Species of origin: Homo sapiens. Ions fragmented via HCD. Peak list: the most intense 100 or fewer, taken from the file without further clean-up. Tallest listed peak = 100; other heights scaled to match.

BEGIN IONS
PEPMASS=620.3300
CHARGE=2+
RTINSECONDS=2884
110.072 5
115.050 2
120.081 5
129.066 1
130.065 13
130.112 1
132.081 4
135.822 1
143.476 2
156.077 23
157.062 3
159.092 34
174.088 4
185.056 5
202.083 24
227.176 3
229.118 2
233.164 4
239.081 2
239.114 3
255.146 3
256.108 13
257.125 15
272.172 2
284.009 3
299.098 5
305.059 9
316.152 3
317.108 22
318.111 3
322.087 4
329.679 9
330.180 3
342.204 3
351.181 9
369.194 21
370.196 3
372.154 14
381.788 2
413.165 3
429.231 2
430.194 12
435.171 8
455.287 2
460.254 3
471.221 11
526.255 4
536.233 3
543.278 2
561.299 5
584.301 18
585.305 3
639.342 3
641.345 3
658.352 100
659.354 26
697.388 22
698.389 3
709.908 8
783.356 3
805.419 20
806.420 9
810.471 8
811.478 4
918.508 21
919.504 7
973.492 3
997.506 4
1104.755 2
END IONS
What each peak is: y1 156.077, y2 257.125, y3 372.154, y4 471.221, y5 584.301, y6 697.388, y7 810.471, b2 202.083, b3 317.108, b4 430.194, b5 543.278, y2-H2O 239.114, b2-NH3 185.056, b3-H2O 299.098, b4-NH3 413.165, b5-NH3 526.255, b6-NH3 639.342, a2 174.088, SDL internal 316.152, DLL internal 342.204, DLLL internal 455.287, imm(H) 110.072, b3 M+1 318.111, y5 M+1 585.305, y6 M+1 698.389, y7 M+1 811.478
Ranking:
1. NSDLLLLVDTH	99%
Modified residues: none | Elemental formula: C54H90N14O19 | Monoisotopic mass: 1238.6507 Da | Precursor mass error: -4.2 ppm | Explained intensity: 37% | Cleavages seen: 9 of 10 | Protein's organism: Homo sapiens | Precursor neutral mass: 1238.645 Da